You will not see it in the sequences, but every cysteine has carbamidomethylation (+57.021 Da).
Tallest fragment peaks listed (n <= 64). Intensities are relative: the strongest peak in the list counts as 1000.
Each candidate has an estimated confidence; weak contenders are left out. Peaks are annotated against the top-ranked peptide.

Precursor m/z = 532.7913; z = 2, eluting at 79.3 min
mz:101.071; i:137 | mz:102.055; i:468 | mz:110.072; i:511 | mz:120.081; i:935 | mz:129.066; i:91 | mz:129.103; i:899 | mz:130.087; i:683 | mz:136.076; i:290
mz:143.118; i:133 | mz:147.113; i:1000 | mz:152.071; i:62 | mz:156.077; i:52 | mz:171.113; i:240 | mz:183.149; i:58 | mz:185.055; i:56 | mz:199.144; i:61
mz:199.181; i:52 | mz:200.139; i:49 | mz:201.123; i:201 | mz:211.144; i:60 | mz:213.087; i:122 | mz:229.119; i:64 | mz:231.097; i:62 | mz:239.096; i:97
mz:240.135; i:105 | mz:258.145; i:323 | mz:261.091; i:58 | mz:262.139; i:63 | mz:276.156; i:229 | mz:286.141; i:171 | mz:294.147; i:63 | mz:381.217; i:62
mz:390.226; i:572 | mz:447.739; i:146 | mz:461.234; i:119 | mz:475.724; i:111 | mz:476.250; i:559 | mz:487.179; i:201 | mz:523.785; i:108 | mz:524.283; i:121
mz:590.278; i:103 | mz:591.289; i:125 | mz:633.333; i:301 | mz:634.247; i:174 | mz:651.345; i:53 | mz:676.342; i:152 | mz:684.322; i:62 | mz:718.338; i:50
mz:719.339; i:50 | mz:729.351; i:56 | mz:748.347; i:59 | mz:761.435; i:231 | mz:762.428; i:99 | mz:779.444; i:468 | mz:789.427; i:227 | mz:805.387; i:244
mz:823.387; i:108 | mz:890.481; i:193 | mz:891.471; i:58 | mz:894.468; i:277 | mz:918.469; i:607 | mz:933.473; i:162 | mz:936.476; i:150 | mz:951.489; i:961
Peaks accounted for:
  147.113 y1
  276.156 y2
  779.444 y6
  390.226 y6(2+)
  894.468 y7
  447.739 y7(2+)
  951.489 y8
  476.250 y8(2+)
  171.113 b2
  286.141 b3
  676.342 b6
  789.427 b7
  918.469 b8
  129.103 y1-H2O
  130.087 y1-NH3
  761.435 y6-H2O
  381.217 y6-H2O(2+)
  933.473 y8-H2O
  143.118 a2
  258.145 a3
  523.785 precursor-H2O(2+)
  524.283 precursor-NH3(2+)
  201.123 internal-SL
  102.055 imm. E
  120.081 imm. F
Possible identities:
  IGDFRSLEK - 99%
Mods: none | Bonds covered: 6 of 8 | Measured neutral mass: 1063.568 Da
Likely also present: HMM(ox)AFIEQEANEK (3+), giving y4 461.234, b4 487.179, y5 590.278, b5 634.247, y6 718.338

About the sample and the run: Organism of origin: Homo sapiens. Recorded for this sample: method: Q Exactive, LC-MS/MS. Digestion: trypsin. Fragmentation used: HCD.